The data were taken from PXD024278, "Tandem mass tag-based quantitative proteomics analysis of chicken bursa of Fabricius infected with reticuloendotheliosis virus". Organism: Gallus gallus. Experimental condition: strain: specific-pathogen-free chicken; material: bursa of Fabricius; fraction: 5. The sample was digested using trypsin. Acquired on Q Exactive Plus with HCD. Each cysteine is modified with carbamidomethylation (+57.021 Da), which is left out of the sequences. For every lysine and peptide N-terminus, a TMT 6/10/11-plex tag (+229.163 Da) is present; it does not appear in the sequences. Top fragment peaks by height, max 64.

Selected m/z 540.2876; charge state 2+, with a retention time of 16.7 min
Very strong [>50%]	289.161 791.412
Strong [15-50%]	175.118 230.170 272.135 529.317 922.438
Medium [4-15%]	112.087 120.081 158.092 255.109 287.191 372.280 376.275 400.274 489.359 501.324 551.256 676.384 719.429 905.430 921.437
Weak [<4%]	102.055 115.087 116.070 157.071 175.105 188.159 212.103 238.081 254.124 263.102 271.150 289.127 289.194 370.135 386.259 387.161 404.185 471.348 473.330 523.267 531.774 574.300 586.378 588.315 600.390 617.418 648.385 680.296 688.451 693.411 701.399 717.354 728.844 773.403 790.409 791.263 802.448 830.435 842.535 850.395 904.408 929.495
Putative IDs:
1. GLEFDNR (confident)
PTMs: only the fixed ones
Elemental formula: C44[13C]4H75N12[15N]O15
Calculated monoisotopic mass: 1078.5610 Da
Mass error: -0.3 ppm
Share of listed intensity explained: 72%
Backbone bonds with an ion: 6 of 6
Organism: Gallus gallus
Residues the ladder does not order: none
Identified fragments: 175.12 is y1+ +R; 289.16 is y2+ +N; 404.19 is y3+ +D; 551.26 is y4+ +F; 680.30 is y5+ +E; 287.19 is b1+ +G; 400.27 is b2+ +L; 529.32 is b3+ +E; 676.38 is b4+ +F; 791.41 is b5+ +D; 158.09 is y1-NH3+; 271.15 is y2-H2O+; 272.14 is y2-NH3+; 387.16 is y3-NH3+; 773.40 is b5-H2O+; 372.28 is a2+; 501.32 is a3+; 648.39 is a4+; 531.77 is parent-NH3++; 263.10 is internal FD; 102.06 is imm. E; 112.09 is imm. R-NH3; 120.08 is imm. F; 230.17 is tag ion